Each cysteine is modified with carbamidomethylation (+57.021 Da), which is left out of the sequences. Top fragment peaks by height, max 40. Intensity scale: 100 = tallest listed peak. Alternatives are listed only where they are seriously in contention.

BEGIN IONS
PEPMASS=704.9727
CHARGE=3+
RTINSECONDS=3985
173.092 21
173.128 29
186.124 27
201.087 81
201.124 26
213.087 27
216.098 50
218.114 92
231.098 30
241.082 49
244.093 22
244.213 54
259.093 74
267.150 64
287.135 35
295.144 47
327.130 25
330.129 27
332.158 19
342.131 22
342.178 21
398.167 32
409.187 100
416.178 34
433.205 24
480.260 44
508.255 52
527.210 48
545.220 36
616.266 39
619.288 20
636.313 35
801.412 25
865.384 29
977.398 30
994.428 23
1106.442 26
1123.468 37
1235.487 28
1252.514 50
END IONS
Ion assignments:
m/z 218.11: y2
m/z 332.16: y3
m/z 433.21: y4
m/z 295.14: b2
m/z 409.19: b3
m/z 508.26: b4
m/z 636.31: b5
m/z 865.38: b7
m/z 994.43: b8
m/z 1123.47: b9
m/z 1252.51: b10
m/z 201.09: y2-NH3
m/z 416.18: y4-NH3
m/z 545.22: y5-NH3
m/z 619.29: b5-NH3
m/z 977.40: b8-NH3
m/z 1106.44: b9-NH3
m/z 1235.49: b10-NH3
m/z 267.15: a2
m/z 480.26: a4
m/z 213.09: internal ET-H2O
m/z 216.10: internal TN
m/z 231.10: internal ET
m/z 241.08: internal EE-H2O
m/z 259.09: internal EE
m/z 287.14: internal TNA
m/z 330.13: internal AEE
m/z 342.18: internal NVQ
Suggested sequence: FFNVQNDEEEVAEETNAQ (high)
Formula: C89H129N23O37; Calculated mass: 2111.8920 Da; Mass error: +2.0 ppm; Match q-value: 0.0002; From protein: Large ribosomal subunit protein eL22 (EHI_141940, C4LW40); Measured neutral mass: 2111.896 Da

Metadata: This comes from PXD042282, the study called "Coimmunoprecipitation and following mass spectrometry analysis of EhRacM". Sample from Entamoeba histolytica HM-1:IMSS. Conditions of this sample: strain: HM-1:IMSS; material: trophozoites; genotype: HA-EhRacM overexpression; treatment: DSP crosslinking; medium: BIS medium; extract: anti-HA co-immunoprecipitation eluate. Proteolysis was carried out with trypsin. What were the spectra measured on? Orbitrap Fusion Lumos.